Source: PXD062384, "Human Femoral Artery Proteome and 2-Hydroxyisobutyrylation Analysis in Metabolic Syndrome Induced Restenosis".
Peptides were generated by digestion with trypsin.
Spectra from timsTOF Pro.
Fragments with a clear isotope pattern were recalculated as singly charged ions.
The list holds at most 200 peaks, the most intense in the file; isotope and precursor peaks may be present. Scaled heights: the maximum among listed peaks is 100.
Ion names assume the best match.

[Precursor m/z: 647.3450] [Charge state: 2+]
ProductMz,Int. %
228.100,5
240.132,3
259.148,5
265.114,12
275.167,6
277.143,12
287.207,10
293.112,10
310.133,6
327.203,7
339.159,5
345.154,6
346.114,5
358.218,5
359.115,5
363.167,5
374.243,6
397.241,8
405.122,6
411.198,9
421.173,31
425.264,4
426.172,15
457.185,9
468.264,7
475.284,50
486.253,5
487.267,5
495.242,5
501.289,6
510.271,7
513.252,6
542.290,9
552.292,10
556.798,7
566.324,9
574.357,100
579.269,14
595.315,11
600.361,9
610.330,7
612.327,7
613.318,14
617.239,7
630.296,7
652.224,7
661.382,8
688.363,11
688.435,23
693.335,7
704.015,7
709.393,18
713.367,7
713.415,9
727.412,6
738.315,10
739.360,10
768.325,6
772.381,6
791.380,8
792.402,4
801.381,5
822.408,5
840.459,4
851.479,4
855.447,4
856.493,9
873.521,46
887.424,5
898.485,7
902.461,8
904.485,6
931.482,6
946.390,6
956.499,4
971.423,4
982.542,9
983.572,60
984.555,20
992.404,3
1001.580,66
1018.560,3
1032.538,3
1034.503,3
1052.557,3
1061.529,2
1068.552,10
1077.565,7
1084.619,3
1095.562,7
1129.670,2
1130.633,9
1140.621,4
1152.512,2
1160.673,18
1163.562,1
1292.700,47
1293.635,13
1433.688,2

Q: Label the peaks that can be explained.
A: {"275.167": "y2", "374.243": "y3", "475.284": "y4", "574.357": "y5", "873.521": "y7", "1001.580": "y8", "501.289": "y8++", "1130.633": "y9", "293.112": "b2", "421.173": "b3", "856.493": "y7-NH3", "983.572": "y8-H2O", "984.555": "y8-NH3", "556.798": "y9-H2O++", "801.381": "b6-H2O", "265.114": "a2"}

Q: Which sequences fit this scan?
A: YEQWIVTVQK
Reliability: very high, 99%
Alternative assignments: none close